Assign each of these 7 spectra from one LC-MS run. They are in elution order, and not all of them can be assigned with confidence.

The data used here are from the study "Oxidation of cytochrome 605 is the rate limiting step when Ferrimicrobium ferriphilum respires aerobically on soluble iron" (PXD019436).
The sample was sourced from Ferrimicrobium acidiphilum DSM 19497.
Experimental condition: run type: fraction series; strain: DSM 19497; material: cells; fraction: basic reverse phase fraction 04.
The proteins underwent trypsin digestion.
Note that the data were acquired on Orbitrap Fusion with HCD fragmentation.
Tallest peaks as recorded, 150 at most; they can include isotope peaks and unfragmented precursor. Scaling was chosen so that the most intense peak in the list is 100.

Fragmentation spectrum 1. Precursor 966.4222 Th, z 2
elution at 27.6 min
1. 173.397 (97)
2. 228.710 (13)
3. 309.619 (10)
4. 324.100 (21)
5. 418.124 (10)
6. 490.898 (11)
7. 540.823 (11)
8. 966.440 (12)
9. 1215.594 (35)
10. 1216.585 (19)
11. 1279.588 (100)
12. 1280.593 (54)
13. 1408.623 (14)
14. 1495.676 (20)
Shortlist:
1. YC[Carbamidomethyl]LSEPDAGSDVAAM[Oxidation]TTK: 0.55
2. none of these: 0.45
Annotation: 324.100 (b2); 1279.588 (y13); 1280.593 (y13 isotope); 1408.623 (y14); 1495.676 (y15)

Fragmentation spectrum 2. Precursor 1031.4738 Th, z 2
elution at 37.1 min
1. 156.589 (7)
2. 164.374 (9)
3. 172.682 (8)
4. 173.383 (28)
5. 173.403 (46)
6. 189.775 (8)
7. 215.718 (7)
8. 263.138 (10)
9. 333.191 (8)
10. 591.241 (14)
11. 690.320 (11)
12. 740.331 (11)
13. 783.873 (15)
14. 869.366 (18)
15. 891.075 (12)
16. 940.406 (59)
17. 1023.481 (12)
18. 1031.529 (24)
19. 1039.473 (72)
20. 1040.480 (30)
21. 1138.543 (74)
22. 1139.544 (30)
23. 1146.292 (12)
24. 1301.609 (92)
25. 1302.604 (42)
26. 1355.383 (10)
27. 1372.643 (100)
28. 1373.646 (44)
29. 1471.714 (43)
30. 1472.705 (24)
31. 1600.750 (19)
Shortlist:
1. FQ[Deamidated]GQEVAYVVAEDEYSAR: 0.80
2. FQGQ[Deamidated]EVAYVVAEDEYSAR: 0.15
Annotation under the best match: 263.138 (internal YV); 333.191 (y3); 591.241 (b5); 690.320 (b6); 740.331 (y6); 869.366 (y7); 940.406 (y8); 1023.481 (b9); 1039.473 (y9); 1040.480 (y9 isotope); 1138.543 (y10); 1139.544 (y10 isotope); 1301.609 (y11); 1302.604 (y11 isotope); 1372.643 (y12); 1373.646 (y12 isotope); 1471.714 (y13); 1472.705 (y13 isotope); 1600.750 (y14)

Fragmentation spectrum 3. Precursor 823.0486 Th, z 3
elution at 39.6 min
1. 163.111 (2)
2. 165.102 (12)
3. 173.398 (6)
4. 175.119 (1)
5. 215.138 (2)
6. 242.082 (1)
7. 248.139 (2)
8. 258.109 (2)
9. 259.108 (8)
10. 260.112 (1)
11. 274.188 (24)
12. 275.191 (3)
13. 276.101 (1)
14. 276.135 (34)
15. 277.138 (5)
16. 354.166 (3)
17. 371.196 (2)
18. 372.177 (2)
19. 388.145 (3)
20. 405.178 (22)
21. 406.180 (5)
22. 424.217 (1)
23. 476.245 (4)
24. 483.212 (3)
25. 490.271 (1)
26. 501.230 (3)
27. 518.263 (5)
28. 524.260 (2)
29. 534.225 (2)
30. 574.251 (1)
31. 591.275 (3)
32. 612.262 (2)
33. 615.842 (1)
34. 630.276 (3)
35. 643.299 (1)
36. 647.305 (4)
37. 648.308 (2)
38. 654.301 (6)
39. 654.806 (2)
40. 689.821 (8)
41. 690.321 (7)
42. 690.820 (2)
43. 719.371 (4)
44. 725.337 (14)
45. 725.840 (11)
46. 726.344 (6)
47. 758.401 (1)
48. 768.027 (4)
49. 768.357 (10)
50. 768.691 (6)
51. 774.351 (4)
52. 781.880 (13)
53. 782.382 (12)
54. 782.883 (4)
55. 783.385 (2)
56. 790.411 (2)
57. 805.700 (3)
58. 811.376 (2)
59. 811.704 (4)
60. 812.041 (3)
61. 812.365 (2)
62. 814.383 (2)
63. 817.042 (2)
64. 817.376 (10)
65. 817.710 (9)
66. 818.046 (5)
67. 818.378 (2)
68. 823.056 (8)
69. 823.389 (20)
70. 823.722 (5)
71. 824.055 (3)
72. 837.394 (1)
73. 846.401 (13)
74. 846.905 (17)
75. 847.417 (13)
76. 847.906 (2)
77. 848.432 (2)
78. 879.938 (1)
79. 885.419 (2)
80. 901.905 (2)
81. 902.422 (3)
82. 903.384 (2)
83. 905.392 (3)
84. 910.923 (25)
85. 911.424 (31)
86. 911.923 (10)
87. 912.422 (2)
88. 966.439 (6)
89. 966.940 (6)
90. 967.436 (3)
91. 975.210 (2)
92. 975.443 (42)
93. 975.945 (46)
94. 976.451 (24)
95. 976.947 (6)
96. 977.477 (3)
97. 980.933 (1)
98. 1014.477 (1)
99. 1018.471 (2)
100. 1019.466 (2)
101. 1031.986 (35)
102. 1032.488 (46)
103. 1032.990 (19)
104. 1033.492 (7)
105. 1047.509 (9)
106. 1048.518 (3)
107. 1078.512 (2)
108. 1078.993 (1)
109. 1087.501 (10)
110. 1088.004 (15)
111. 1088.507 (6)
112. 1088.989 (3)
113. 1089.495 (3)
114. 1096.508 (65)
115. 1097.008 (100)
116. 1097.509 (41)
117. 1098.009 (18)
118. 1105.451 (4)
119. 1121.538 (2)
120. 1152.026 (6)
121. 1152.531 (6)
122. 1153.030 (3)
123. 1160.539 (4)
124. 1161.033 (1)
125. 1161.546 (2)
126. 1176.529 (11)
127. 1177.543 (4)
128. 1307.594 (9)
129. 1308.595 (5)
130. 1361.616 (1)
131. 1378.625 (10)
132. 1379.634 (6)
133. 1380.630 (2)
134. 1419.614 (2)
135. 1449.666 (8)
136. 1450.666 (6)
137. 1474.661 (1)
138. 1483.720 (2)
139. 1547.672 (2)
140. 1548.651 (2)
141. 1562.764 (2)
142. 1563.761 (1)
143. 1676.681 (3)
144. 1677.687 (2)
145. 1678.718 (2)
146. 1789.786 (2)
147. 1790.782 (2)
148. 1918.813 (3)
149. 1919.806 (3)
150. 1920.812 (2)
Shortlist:
1. FQELEEQ[Deamidated]LAAMEAEGAKDSDVR: 0.99
Calculated monoisotopic mass: 2466.1220 Da
Annotation: 175.119 (y1); 248.139 (a2); 258.109 (internal QE); 259.108 (b2-17); 260.112 (b2-17 isotope); 274.188 (y2); 275.191 (y2 isotope); 276.135 (b2); 277.138 (b2 isotope); 354.166 (internal ELE-18); 371.196 (internal QEL); 372.177 (internal ELE); 405.178 (b3); 406.180 (b3 isotope); 424.217 (y8^2); 476.245 (y4); 490.271 (a4); 518.263 (b4); 524.260 (y10^2); 574.251 (y5-17); 591.275 (y5); 630.276 (b5-17); 647.305 (b5); 648.308 (b5 isotope); 654.301 (y12^2); 654.806 (y12^2 isotope); 689.821 (y13^2); 690.321 (y13^2 isotope); 690.820 (y13^2 2nd isotope); 719.371 (y6); 725.337 (y14^2); 725.840 (y14^2 isotope); 726.344 (y14^2 2nd isotope); 781.880 (y15^2); 782.382 (y15^2 isotope); 782.883 (y15^2 2nd isotope); 783.385 (y15^2 3rd isotope); 790.411 (y7); 817.042 (precursor-18^3); 817.376 (precursor-17^3); 817.710 (precursor-17^3 isotope); 818.046 (precursor-17^3 2nd isotope); 818.378 (precursor-17^3 3rd isotope); 823.056 (precursor^3); 823.389 (precursor^3 isotope); 823.722 (precursor^3 2nd isotope); 824.055 (precursor^3 3rd isotope); 837.394 (y16-18^2); 846.401 (y16^2); 846.905 (y16^2 isotope); 905.392 (b7); 910.923 (y17^2); 911.424 (y17^2 isotope); 911.923 (y17^2 2nd isotope); 912.422 (y17^2 3rd isotope); 966.439 (y18-18^2); 966.940 (y18-18^2 isotope); 967.436 (y18-18^2 2nd isotope); 975.443 (y18^2); 975.945 (y18^2 isotope); 976.451 (y18^2 2nd isotope); 976.947 (y18^2 3rd isotope); 1018.471 (b8); 1019.466 (b8 isotope); 1031.986 (y19^2); 1032.488 (y19^2 isotope); 1032.990 (y19^2 2nd isotope); 1033.492 (y19^2 3rd isotope); 1047.509 (y10); 1048.518 (y10 isotope); 1087.501 (y20-18^2); 1088.004 (y20-17^2); 1088.507 (y20-17^2 isotope); 1096.508 (y20^2); 1097.008 (y20^2 isotope); 1097.509 (y20^2 2nd isotope); 1098.009 (y20^2 3rd isotope); 1152.026 (y21-17^2); 1152.531 (y21-17^2 isotope); 1153.030 (y21-17^2 2nd isotope); 1160.539 (b10); 1161.546 (b10 isotope); 1307.594 (y12); 1308.595 (y12 isotope); 1361.616 (y13-17); 1378.625 (y13); 1379.634 (y13 isotope); 1380.630 (y13 2nd isotope); 1449.666 (y14); 1450.666 (y14 isotope); 1562.764 (y15); 1563.761 (y15 isotope)

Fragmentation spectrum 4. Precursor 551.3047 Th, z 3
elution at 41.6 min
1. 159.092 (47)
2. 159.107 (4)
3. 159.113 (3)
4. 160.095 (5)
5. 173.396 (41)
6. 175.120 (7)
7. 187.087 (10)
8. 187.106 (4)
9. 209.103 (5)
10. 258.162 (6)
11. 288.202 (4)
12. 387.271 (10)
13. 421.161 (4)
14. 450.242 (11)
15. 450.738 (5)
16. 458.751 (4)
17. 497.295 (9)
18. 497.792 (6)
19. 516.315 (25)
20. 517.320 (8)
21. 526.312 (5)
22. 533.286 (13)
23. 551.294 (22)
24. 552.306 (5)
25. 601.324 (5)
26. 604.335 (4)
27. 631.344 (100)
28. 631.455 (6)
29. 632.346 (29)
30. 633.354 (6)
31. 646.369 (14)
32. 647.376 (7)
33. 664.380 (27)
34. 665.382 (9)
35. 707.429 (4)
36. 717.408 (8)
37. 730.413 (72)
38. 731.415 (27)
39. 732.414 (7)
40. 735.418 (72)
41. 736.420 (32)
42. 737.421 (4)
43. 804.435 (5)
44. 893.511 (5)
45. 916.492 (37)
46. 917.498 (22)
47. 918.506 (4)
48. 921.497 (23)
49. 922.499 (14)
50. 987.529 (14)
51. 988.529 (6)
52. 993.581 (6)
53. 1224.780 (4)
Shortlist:
1. AHLGATLAWVDEVIR as its M+1 isotope: 0.99
Calculated monoisotopic mass: 1649.8889 Da
Annotation: 159.092 (imm. W); 160.095 (imm. W isotope); 175.120 (y1); 209.103 (b2); 288.202 (y2); 387.271 (y3); 450.242 (b5); 458.751 (y7^2); 516.315 (y4); 517.320 (y4 isotope); 533.286 (b6-18); 631.344 (y5); 632.346 (y5 isotope); 633.354 (y5 2nd isotope); 646.369 (b7-18); 647.376 (b7-18 isotope); 664.380 (b7); 665.382 (b7 isotope); 717.408 (b8-18); 730.413 (y6); 731.415 (y6 isotope); 732.414 (y6 2nd isotope); 735.418 (b8); 736.420 (b8 isotope); 737.421 (b8 2nd isotope); 916.492 (y7); 917.498 (y7 isotope); 918.506 (y7 2nd isotope); 921.497 (b9); 922.499 (b9 isotope); 987.529 (y8); 988.529 (y8 isotope)

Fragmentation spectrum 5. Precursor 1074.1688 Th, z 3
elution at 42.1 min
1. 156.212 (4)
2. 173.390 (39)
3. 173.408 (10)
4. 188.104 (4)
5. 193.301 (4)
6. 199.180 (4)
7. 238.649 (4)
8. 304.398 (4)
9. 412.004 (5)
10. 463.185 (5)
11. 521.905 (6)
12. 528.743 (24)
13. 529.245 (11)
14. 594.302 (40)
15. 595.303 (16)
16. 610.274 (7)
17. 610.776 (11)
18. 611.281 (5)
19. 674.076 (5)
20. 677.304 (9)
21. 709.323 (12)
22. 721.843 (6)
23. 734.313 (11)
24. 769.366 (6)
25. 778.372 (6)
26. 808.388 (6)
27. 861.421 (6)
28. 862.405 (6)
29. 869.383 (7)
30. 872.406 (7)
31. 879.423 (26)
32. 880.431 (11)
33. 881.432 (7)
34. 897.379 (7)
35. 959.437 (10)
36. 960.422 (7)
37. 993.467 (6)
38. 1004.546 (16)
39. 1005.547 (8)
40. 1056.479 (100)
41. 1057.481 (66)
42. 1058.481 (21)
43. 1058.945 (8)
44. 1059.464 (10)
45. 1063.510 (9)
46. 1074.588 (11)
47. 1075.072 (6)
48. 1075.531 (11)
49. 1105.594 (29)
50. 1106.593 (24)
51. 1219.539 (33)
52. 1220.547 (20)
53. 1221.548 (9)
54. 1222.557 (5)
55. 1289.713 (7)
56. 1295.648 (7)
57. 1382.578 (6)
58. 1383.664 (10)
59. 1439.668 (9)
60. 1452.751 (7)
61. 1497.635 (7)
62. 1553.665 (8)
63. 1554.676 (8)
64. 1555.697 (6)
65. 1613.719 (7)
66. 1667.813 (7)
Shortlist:
1. LLPPFATTYTPSYSGAGGGYYPSYDPNGHAV: 0.90
Calculated monoisotopic mass: 3219.4825 Da
Annotation: 199.180 (a2); 463.185 (internal PSYD); 528.743 (y10^2); 529.245 (y10^2 isotope); 594.302 (y6); 595.303 (y6 isotope); 610.274 (y11^2); 709.323 (y7); 872.406 (y8); 959.437 (y9); 1004.546 (b9); 1005.547 (b9 isotope); 1056.479 (y10); 1057.481 (y10 isotope); 1058.481 (y10 2nd isotope); 1105.594 (b10); 1106.593 (b10 isotope); 1219.539 (y11); 1220.547 (y11 isotope); 1221.548 (y11 2nd isotope); 1222.557 (y11 3rd isotope); 1382.578 (y12); 1452.751 (b13); 1553.665 (y15); 1554.676 (y15 isotope); 1667.813 (b16)

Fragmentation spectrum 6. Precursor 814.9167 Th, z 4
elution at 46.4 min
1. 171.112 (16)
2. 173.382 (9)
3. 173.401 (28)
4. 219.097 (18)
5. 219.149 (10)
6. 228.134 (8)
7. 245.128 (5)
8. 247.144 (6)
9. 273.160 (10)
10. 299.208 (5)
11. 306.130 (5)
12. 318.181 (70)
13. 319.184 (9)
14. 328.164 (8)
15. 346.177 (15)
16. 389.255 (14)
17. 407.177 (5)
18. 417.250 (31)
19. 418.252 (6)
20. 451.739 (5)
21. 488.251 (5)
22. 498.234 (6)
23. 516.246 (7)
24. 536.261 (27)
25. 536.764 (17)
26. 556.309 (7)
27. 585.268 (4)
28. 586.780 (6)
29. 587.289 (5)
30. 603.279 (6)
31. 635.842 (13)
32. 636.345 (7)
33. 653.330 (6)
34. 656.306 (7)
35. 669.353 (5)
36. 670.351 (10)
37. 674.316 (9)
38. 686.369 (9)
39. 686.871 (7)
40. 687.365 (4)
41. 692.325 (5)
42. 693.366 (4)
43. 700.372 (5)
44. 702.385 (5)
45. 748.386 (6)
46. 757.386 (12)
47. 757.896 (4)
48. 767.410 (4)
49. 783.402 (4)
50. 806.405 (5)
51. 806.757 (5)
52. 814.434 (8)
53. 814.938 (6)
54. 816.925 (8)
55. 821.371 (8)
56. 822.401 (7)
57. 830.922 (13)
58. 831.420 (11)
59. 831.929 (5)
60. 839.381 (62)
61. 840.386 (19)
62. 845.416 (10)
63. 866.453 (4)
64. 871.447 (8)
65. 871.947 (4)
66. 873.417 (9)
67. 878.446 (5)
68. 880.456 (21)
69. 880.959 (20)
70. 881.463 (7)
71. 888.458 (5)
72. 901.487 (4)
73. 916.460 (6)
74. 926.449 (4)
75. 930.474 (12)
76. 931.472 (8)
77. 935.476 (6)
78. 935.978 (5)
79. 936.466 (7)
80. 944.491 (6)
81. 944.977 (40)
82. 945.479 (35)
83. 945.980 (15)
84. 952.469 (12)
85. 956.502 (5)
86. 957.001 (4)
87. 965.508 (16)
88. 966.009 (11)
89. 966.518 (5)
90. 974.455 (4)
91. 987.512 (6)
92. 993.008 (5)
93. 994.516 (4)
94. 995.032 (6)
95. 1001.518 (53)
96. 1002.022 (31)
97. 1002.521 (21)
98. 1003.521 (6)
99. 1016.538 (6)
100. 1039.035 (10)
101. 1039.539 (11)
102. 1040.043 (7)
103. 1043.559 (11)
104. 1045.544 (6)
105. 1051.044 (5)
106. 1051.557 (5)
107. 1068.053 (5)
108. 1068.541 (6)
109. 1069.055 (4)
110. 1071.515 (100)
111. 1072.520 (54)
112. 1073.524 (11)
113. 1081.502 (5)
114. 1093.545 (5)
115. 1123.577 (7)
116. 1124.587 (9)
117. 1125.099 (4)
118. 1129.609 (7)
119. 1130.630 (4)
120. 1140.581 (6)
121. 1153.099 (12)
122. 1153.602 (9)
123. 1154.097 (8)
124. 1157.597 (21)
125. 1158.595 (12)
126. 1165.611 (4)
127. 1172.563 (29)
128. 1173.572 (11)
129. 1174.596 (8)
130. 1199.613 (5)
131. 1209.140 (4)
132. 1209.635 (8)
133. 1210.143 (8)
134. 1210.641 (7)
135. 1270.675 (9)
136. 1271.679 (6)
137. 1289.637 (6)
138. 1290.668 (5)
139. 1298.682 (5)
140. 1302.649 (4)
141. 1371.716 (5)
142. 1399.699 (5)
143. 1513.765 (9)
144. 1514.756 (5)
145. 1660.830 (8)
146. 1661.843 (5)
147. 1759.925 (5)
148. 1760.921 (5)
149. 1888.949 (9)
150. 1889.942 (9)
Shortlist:
1. AVFVPNASYSGPVKPSLSQFVELPFTSTSAE: 0.90
Calculated monoisotopic mass: 3255.6340 Da
Annotation: 171.112 (b2); 219.097 (y2); 306.130 (y3); 318.181 (b3); 319.184 (b3 isotope); 328.164 (internal PFT-18); 346.177 (internal PFT); 389.255 (a4); 407.177 (y4); 417.250 (b4); 418.252 (b4 isotope); 700.372 (b14-18^2); 821.371 (y8-18); 839.381 (y8); 840.386 (y8 isotope); 901.487 (b18^2); 952.469 (y9); 956.502 (b19-18^2); 957.001 (b19-18^2 isotope); 965.508 (b19^2); 966.009 (b19^2 isotope); 966.518 (b19^2 2nd isotope); 1039.035 (b20^2); 1039.539 (b20^2 isotope); 1040.043 (b20^2 2nd isotope); 1081.502 (y10); 1093.545 (b11); 1153.099 (b22^2); 1153.602 (b22^2 isotope); 1154.097 (b22^2 2nd isotope); 1172.563 (b12-18); 1173.572 (b12-18 isotope); 1209.635 (b23^2); 1210.143 (b23^2 isotope); 1210.641 (b23^2 2nd isotope); 1289.637 (b13)

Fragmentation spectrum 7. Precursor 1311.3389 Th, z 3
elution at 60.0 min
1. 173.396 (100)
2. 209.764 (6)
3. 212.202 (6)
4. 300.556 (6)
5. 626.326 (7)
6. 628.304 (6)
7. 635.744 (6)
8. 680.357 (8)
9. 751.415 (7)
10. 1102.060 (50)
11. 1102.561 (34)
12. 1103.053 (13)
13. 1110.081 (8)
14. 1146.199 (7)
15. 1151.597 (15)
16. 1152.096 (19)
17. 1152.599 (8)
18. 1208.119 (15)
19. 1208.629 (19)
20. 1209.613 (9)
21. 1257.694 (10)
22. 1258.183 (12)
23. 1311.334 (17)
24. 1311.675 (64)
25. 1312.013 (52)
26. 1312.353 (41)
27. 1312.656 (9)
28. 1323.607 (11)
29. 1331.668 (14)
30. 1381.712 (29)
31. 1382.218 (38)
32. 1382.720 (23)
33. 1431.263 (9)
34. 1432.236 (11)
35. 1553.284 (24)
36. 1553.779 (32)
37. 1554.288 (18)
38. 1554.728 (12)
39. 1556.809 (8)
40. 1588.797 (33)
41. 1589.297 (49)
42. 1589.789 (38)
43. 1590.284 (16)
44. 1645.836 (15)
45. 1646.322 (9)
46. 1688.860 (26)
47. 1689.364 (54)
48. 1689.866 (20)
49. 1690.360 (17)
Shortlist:
1. TGINGLSIADEVTM[Oxidation]VIVPDLVTAATRPDGTIDLAMW[Dioxidation]K: 0.30
2. TGINGLSIADEVTM[Oxidation]VIVPDLVTAATRPDGTIDLAM[Dioxidation]WK: 0.10
3. none of these: 0.60
Annotation under the best match: 1102.060 (y20^2); 1102.561 (y20^2 isotope); 1103.053 (y20^2 2nd isotope); 1151.597 (y21^2); 1152.096 (y21^2 isotope); 1152.599 (y21^2 2nd isotope); 1381.712 (y25^2); 1382.218 (y25^2 isotope); 1382.720 (y25^2 2nd isotope); 1431.263 (y26^2); 1553.284 (y28^2); 1553.779 (y28^2 isotope); 1554.288 (y28^2 2nd isotope); 1556.809 (y29-64^2); 1588.797 (y29^2); 1589.297 (y29^2 isotope); 1589.789 (y29^2 2nd isotope); 1590.284 (y29^2 3rd isotope); 1688.860 (y31^2); 1689.364 (y31^2 isotope); 1689.866 (y31^2 2nd isotope); 1690.360 (y31^2 3rd isotope)